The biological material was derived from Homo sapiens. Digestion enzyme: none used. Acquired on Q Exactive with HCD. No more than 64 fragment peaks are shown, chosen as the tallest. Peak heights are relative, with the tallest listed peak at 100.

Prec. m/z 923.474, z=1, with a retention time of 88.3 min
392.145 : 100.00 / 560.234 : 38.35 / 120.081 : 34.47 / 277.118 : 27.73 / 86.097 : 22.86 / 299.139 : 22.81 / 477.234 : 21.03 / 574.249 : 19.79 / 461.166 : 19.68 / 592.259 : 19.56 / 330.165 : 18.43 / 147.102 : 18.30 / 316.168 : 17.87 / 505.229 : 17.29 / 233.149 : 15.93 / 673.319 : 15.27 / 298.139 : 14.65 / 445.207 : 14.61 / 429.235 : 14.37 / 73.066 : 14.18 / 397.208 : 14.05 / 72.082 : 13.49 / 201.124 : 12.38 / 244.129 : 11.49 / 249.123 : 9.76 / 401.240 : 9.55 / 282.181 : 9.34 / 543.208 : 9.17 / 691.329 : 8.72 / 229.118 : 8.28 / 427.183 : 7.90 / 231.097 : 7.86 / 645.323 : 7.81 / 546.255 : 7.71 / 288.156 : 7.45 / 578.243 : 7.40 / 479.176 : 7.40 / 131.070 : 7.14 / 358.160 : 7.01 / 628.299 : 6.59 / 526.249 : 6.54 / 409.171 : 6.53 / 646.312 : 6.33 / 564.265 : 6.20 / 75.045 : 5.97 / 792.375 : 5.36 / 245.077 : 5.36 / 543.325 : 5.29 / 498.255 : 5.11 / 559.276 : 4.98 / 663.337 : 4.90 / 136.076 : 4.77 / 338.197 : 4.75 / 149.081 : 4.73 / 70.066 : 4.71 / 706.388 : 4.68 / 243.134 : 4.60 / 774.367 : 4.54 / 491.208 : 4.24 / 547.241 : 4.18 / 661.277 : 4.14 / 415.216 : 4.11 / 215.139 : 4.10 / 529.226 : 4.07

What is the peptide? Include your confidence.
1. FEDLSVTL (confidence 99%)

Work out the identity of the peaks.
233.149 is y2, 277.118 is b2, 392.145 is b3, 505.229 is b4, 592.259 is b5, 691.329 is b6, 792.375 is b7, 215.139 is y2-H2O, 401.240 is y4-H2O, 574.249 is b5-H2O, 673.319 is b6-H2O, 774.367 is b7-H2O, 249.123 is a2, 477.234 is a4, 564.265 is a5, 663.337 is a6, 201.124 is internal LS, 229.118 is internal DL, 245.077 is internal ED, 288.156 is internal SVT, 358.160 is internal EDL, 415.216 is internal DLSV, 72.082 is imm. V, 86.097 is imm. L/I, 120.081 is imm. F

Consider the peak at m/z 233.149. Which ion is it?
m/z 233.149: y2, the last 2 residues (TL), charge 1+.

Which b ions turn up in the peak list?
b2, b3, b4, b5, b6 and b7.